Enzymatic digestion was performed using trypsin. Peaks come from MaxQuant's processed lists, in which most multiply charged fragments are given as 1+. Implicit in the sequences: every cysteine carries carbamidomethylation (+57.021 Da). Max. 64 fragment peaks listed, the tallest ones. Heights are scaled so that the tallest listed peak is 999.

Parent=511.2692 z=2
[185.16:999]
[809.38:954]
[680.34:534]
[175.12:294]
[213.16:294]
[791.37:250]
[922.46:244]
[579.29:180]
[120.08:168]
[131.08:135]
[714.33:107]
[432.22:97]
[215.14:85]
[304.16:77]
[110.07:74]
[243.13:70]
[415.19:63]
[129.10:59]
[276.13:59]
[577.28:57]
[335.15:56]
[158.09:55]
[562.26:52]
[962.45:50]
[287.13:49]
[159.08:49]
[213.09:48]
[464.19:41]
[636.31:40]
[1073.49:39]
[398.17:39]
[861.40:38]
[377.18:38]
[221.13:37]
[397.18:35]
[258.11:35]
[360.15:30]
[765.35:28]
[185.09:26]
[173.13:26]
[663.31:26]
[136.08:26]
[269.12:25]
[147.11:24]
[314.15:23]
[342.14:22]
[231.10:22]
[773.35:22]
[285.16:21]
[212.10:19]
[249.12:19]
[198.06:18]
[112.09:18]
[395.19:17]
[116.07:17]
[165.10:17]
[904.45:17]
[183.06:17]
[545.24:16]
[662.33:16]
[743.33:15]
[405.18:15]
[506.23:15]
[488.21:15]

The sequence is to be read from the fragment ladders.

Taking the precursor at m/z 511.2692 with its charge of 2+, we get a neutral mass of 1020.524 Da.

y ladder, starting at 19.018 for water plus a proton, read from the C-terminus:
y1 175.12: +156.10 = R
y2 304.16: +129.04 = E
y3 432.22: +128.06 = Q
y4 579.29: +147.07 = F
y5 680.34: +101.05 = T
y6 809.38: +129.04 = E
y7 922.46: +113.08 = L/I
How far from the last y ion to MH+? 99.07 = V

The peptide comes out as VLETFQER, calculated mass 1020.524 Da. The mass differences alone cannot distinguish L from I.

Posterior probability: 0.99
Ion assignments:
* 185.16 = a2
* 809.38 = y6
* 680.34 = y5
* 175.12 = y1
* 213.16 = b2
* 791.37 = y6-H2O
* 922.46 = y7
* 579.29 = y4
* 120.08 = F immonium
* 432.22 = y3
* 215.14 = internal LE-CO
* 304.16 = y2
* 243.13 = internal LE
* 415.19 = y3-NH3
* 276.13 = internal FQ
* 158.09 = y1-NH3
* 562.26 = y4-NH3
* 287.13 = y2-NH3
* 213.09 = internal ET-H2O
* 221.13 = internal TF-CO
* 258.11 = internal QE
* 663.31 = y5-NH3
* 231.10 = internal ET
* 249.12 = internal TF
* 112.09 = R-NH3 immonium
* 904.45 = y7-H2O
* 662.33 = y5-H2O
* 405.18 = internal FQE
* 506.23 = internal ETFQ